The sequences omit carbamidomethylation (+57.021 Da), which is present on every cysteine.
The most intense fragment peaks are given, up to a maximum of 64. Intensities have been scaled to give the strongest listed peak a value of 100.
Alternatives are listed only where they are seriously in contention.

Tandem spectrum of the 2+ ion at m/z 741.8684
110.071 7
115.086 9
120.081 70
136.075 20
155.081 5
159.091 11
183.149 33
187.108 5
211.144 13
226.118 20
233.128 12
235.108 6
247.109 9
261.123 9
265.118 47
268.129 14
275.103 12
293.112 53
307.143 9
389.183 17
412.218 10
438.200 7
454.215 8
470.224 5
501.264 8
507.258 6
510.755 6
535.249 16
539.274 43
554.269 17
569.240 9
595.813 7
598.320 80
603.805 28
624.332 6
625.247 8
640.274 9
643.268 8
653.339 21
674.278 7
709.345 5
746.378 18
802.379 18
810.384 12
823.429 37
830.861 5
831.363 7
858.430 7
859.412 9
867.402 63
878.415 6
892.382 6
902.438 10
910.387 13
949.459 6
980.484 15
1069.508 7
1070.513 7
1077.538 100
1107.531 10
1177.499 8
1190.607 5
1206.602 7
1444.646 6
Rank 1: EYLPIGGLADFCK
P(correct): 0.99
Formula: C68H103N15O20S
Theoretical neutral mass: 1481.7225 Da
Precursor error: -0.1 ppm
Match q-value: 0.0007
Fragment assignments: 1077.538 [y10] | 598.320 [b5-H2O] | 120.081 [imm(F)] | 867.402 [y8] | 293.112 [b2] | 265.118 [a2] | 539.274 [y10^2] | 183.149 [int(LP-CO)] | 136.075 [imm(Y)] | 980.484 [y9] | 211.144 [int(LP)] | 275.103 [b2-H2O] | 810.384 [y7] | 569.240 [y4] | 640.274 [y5] | 307.143 [y2] | 454.215 [y3] | 595.813 [y11^2]

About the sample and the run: The sample originates from Rattus norvegicus. The sample: material: decellularized polycaprolactone fiber reinforced biotube. For digestion, trypsin was used. How were the spectra acquired? On Orbitrap Fusion, using HCD.